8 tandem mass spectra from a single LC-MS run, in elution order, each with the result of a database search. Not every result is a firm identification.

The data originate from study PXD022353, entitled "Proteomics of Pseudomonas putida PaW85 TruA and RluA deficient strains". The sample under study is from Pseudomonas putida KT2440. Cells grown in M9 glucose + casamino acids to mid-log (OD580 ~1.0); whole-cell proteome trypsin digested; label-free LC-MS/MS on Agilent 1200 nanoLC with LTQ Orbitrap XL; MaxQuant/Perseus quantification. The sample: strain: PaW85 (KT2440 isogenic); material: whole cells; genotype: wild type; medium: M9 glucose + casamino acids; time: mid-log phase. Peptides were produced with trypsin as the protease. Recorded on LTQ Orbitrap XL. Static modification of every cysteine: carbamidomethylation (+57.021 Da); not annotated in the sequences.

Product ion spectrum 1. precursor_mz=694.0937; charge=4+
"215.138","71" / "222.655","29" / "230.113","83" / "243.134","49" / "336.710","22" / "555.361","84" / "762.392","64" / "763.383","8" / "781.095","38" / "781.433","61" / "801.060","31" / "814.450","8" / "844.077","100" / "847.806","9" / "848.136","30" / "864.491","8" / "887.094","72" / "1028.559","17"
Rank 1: IEESFQRPFDPTHQAMADLDLRR isolated at M+1 90%
PTMs: none
Formula: C120H186N36O38S
Residues whose order the peaks leave open: S4-D10, P11-D18, L19-D20, L21-R23
Explained peaks:
215.138 → a2
222.655 → y3²⁺
243.134 → b2
336.710 → y5²⁺
762.392 → y13²⁺
801.060 → y20³⁺
844.077 → y21³⁺
887.094 → y22³⁺

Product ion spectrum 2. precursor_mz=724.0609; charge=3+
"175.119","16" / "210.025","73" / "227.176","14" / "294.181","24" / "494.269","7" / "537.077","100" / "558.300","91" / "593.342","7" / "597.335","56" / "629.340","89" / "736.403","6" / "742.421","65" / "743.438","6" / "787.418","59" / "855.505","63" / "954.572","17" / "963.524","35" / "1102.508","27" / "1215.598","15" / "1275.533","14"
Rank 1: GSHIVVSSYN[Deamidated]GIVLLAGQTPR isolated at M+1 90%
PTMs: deamidation on N10
Formula: C96H157N27O30
Residues whose order the peaks leave open: G1-V5, S7-G11, G17-P20
Explained peaks:
175.119 → y1
227.176 → int LL
494.269 → b5
558.300 → y5
593.342 → b6
629.340 → y6
736.403 → y14-H2O²⁺
742.421 → y7
855.505 → y8
954.572 → y9
1102.508 → b11
1215.598 → b12

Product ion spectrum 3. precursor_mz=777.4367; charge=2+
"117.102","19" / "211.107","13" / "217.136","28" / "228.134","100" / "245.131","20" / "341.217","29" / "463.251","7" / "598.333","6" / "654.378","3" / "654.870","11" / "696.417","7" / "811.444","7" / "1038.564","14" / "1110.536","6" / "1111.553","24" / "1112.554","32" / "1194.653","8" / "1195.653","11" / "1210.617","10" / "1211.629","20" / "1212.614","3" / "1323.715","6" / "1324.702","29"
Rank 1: MLLGVNIDHVATLR isolated at M+2 90%
PTMs: none
Formula: C68H118N20O19S
Residues whose order the peaks leave open: M1-L2, G4-V5, N6-I7, H9-R14
Explained peaks:
217.136 → a2
245.131 → b2
654.378 → y12²⁺
696.417 → y6
811.444 → y7
1038.564 → y9
1194.653 → y11
1195.653 → y11+i

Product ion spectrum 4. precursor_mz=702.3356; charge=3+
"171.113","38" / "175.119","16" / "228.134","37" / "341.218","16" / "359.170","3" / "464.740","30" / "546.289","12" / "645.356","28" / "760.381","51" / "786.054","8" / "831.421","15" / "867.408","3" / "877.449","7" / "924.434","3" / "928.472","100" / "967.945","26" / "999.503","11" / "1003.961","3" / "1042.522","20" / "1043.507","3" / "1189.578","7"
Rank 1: VASN[Deamidated]GGKDWFNPADVEIER 80%; VASNGGKDWFN[Deamidated]PADVEIER 10%
Explained peaks, assuming the first:
171.113 → b2
175.119 → y1
359.170 → int FNP
464.740 → y8²⁺
546.289 → y4
645.356 → y5
760.381 → y6
831.421 → y7
924.434 → y16²⁺
928.472 → y8
967.945 → y17²⁺
1042.522 → y9
1189.578 → y10

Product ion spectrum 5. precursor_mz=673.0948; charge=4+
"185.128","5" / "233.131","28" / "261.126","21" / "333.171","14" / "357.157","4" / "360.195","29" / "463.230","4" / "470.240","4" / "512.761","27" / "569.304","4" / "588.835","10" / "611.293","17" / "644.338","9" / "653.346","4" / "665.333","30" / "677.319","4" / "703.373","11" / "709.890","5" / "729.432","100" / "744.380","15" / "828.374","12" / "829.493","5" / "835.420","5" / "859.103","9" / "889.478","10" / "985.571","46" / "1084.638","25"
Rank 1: IAWKHDVQCMIEGPGHVPMQLIK isolated at M+2 55%
Explained peaks:
185.128 → b2
357.157 → int PMQ
470.240 → int PMQL
588.835 → y11²⁺
644.338 → y12-H2O²⁺
653.346 → y12²⁺
709.890 → y13²⁺
729.432 → y6

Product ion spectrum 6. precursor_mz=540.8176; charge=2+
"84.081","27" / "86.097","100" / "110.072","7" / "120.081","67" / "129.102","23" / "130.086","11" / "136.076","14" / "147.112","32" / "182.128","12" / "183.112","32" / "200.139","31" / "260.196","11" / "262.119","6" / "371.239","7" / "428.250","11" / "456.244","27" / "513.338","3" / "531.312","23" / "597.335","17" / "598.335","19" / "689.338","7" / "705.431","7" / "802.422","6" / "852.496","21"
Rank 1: QVFNFALIK isolated at M+1 90%; QVFNFALLK isolated at M+1 5%
PTMs: none
Formula: C53H82N12O12
Residues whose order the peaks leave open: Q1-V2, N4-L7
Explained peaks, assuming the first:
84.081 → imm K-NH3
86.097 → imm L/I
120.081 → imm F
129.102 → y1-H2O
130.086 → y1-NH3
147.112 → y1
200.139 → a2
260.196 → y2
262.119 → int FN
531.312 → precursor-H2O²⁺
689.338 → b6-H2O
705.431 → y6
802.422 → b7-H2O
852.496 → y7

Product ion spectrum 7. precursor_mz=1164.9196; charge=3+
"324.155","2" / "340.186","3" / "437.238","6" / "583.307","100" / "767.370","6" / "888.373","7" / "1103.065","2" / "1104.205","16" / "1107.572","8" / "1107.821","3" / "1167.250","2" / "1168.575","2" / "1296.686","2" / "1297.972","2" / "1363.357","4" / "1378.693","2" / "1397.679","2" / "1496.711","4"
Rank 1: DVVAAEDGMPVEIAVPVENQGAAPM[Oxidation]VTSIPPELQ isolated at M+3 55%
Explained peaks:
324.155 → int PPE
340.186 → int PEL
437.238 → int IPPE
583.307 → y5
888.373 → b9
1397.679 → b14
1496.711 → b15

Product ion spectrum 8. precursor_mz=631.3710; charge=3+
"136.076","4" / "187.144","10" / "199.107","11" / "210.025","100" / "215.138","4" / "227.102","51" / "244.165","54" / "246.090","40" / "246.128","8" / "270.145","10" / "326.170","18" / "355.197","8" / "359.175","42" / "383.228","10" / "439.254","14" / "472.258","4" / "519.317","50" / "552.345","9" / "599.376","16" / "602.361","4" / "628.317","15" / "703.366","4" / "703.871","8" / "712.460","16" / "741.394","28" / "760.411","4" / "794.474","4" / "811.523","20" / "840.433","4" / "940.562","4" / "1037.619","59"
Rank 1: MNIIPTAIPEVLIIEPK isolated at M+1 99%
PTMs: none
Formula: C88H151N19O24S
Residues whose order the peaks leave open: M1-N2, P5-A7, I13-E15, P16-K17
Explained peaks:
199.107 → int PT
227.102 → int PE
244.165 → y2
246.090 → b2
270.145 → int PTA
326.170 → int PEV
355.197 → y3-H2O
359.175 → b3
383.228 → int IPTA
439.254 → int IPEV
472.258 → b4
519.317 → y9²⁺
599.376 → y5
602.361 → y11-H2O²⁺
712.460 → y6
741.394 → b7
811.523 → y7
940.562 → y8
1037.619 → y9